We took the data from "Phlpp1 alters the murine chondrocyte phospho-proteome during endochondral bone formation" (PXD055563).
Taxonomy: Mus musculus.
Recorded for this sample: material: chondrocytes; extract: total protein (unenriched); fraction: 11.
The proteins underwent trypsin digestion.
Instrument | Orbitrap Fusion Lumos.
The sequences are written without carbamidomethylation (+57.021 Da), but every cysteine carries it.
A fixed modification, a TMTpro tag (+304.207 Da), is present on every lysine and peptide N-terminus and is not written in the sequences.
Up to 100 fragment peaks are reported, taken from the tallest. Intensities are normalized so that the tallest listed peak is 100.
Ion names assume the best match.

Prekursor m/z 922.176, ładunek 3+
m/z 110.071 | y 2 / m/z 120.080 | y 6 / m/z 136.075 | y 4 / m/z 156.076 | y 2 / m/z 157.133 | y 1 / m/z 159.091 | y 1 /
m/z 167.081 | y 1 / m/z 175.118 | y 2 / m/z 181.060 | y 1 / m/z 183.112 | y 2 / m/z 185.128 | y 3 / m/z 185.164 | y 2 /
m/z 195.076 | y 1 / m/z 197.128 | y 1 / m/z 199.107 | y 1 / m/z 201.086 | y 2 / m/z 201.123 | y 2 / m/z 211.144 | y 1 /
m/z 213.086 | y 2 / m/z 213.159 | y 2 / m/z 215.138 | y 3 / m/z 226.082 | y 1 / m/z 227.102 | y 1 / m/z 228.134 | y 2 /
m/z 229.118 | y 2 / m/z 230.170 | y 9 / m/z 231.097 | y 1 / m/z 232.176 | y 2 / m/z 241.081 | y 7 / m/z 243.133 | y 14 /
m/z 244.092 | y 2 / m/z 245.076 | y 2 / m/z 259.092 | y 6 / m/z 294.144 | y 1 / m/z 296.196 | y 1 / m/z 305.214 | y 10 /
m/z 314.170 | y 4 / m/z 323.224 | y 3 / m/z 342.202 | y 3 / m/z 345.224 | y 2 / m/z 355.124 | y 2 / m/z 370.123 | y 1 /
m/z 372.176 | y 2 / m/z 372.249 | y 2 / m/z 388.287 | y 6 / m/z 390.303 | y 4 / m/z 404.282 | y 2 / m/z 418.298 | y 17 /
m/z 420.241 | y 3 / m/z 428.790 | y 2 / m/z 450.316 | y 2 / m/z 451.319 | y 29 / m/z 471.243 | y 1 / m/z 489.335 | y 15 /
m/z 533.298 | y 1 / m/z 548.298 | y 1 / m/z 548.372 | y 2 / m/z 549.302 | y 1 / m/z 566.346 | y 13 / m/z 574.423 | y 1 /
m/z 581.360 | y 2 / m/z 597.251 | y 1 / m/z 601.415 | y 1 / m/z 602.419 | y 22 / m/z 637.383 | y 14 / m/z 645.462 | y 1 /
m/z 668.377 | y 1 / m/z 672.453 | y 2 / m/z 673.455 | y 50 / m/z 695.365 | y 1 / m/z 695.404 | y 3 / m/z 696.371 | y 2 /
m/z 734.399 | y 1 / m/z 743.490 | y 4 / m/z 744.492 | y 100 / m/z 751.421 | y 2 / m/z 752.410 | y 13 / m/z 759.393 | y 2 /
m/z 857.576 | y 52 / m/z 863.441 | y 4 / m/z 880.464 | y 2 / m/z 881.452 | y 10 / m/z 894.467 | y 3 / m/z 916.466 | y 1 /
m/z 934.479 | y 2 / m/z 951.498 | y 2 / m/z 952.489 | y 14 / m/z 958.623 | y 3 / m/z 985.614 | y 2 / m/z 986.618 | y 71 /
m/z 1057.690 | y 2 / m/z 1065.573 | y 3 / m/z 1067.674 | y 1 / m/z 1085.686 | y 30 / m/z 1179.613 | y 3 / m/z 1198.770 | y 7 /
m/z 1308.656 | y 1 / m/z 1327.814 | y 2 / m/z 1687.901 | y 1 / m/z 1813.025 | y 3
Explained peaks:
mz,ion
451.319,y1
566.346,y2
637.383,y3
752.410,y4
881.452,y5
952.489,y6
1065.573,y7
1179.613,y8
1308.656,y9
759.393,y18 3+
418.298,b1
489.335,b2
602.419,b3
673.455,b4
744.492,b5
857.576,b6
986.618,b7
1085.686,b8
1198.770,b9
1327.814,b10
1813.025,b14
734.399,y4-H2O
863.441,y5-H2O
934.479,y6-H2O
1067.674,b8-H2O
390.303,a1
574.423,a3
645.462,a4
958.623,a7
1057.690,a8
157.133,int. AI-CO
185.128,int. AI
185.164,int. VL-CO
201.086,int. AE
201.123,int. EV-CO
213.159,int. VL
215.138,int. LE-CO
226.082,int. EN-H2O
228.134,int. NL
229.118,int. EV
231.097,int. EE-CO
241.081,int. EE-H2O
243.133,int. LE
244.092,int. EN
245.076,int. EN[+0.9840]
259.092,int. EE
314.170,int. ALE
342.202,int. LEV
372.176,int. LEE
471.243,int. EVLE
305.214,tag ion
Sequence: IAIAALEVLEEENLAEN[+0.9840]ADK (prob. 99%)
Modified residues: deamidation on N17; Elemental formula: C109[13C]14H204N24[15N]4O42; Share of listed intensity explained: 85%; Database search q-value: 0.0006; Species: Mus musculus; Order taken from the database: none